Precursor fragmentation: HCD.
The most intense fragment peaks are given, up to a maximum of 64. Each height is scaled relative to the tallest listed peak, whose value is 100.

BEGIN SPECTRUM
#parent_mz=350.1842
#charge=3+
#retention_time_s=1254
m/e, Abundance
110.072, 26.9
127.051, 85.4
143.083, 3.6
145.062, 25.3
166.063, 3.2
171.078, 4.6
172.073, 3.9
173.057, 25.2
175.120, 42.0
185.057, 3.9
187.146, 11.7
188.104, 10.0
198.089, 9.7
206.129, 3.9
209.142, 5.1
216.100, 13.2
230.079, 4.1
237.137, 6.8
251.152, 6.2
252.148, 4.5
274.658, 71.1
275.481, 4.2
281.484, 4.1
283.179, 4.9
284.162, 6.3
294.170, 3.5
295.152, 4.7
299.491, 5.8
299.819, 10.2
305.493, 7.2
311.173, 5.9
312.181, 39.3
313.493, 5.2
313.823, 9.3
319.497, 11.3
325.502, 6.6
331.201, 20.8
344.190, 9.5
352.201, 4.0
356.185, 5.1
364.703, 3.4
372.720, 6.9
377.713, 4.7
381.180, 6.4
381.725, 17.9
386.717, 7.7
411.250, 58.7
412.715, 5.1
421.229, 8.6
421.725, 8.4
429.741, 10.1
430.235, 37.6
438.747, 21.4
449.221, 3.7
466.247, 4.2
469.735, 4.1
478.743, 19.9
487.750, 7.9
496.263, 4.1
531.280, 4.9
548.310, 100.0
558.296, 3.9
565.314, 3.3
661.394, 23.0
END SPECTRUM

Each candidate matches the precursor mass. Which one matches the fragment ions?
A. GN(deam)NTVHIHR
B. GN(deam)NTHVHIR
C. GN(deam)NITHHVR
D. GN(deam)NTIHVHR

(D)
The counts of b and y ions that match are 8 for A, 7 for B, 9 for C and 12 for D.

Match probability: 99%
Labelled peaks:
| m/z | ion |
|---|---|
| 110.072 | immonium H |
| 145.062 | a2 |
| 173.057 | b2 |
| 175.120 | y1 |
| 188.104 | internal NT-28 |
| 198.089 | internal NT-18 |
| 206.129 | y3^2 |
| 209.142 | internal HV-28 |
| 216.100 | internal NT |
| 230.079 | internal N(deam)N |
| 237.137 | internal HV |
| 251.152 | internal IH |
| 274.658 | y4^2 |
| 294.170 | y2-18 |
| 295.152 | y2-17 |
| 312.181 | y2 |
| 331.201 | y5^2 |
| 352.201 | internal TIH |
| 372.720 | y6-18^2 |
| 381.725 | y6^2 |
| 411.250 | y3 |
| 429.741 | y7-18^2 |
| 430.235 | y7-17^2 |
| 438.747 | y7^2 |
| 466.247 | internal NTIH |
| 487.750 | y8-17^2 |
| 496.263 | y8^2 |
| 531.280 | y4-17 |
| 548.310 | y4 |
| 661.394 | y5 |